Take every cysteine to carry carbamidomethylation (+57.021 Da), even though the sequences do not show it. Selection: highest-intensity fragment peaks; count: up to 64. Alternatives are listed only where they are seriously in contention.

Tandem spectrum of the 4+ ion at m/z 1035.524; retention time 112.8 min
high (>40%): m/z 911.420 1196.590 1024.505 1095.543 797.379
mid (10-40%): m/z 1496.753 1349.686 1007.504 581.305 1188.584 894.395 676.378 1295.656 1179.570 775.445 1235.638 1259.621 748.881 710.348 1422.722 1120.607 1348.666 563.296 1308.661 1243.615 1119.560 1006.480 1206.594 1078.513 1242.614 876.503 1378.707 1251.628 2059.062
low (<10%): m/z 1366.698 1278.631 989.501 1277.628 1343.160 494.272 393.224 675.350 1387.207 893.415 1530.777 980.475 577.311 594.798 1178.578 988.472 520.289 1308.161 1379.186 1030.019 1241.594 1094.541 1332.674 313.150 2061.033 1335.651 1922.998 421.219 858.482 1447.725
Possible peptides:
  AALPSHVVTMLDNFPTNLHPMSQLSAAVTALNSESTFAR (99%)
PTMs: none | Molecular formula: C181H288N50O57S2 | Matched intensity: 79% | Backbone bonds with an ion: 22 of 38 | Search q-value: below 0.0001 | Protein match: Citrate synthase (CS, A0AC11AV61) | Location: 145-183 | Neutral mass: 4138.067 Da | Order taken from the database: A1-H6, M10-L11, P15-H19, P20-Q23, S25-A26, F37-R39
Assigned peaks:
313.15: int PTN
393.22: y3
421.22: int PSHV
494.27: y4
520.29: int PSHVV
563.30: y5-H2O
577.31: b6
581.31: y5
675.35: b13++
676.38: b7
710.35: y6
748.88: b14++
775.45: b8
797.38: y7
858.48: b9-H2O
876.50: b9
893.42: y8-H2O
894.40: y8-NH3
911.42: y8
1024.51: y9
1030.02: b19++
1078.51: y10-NH3
1095.54: y10
1120.61: b11
1178.58: y11-H2O
1179.57: y11-NH3
1196.59: y11
1235.64: b12
1242.61: b23-H2O++
1251.63: b23++
1278.63: y12-NH3
1295.66: y12
1308.16: b24++
1308.66: b24++ isotope
1332.67: b13-NH3
1343.16: b25-NH3++
1349.69: b13
1366.70: y13
1387.21: b26++
1422.72: b27++
1496.75: b14
2059.06: b19

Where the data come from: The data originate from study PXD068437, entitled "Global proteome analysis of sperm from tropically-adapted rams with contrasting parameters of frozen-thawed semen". The sample is from Ovis aries. Experimental condition: strain: hair sheep. Enzyme used for proteolysis: trypsin. Mass spectrometer used: Q Exactive Plus.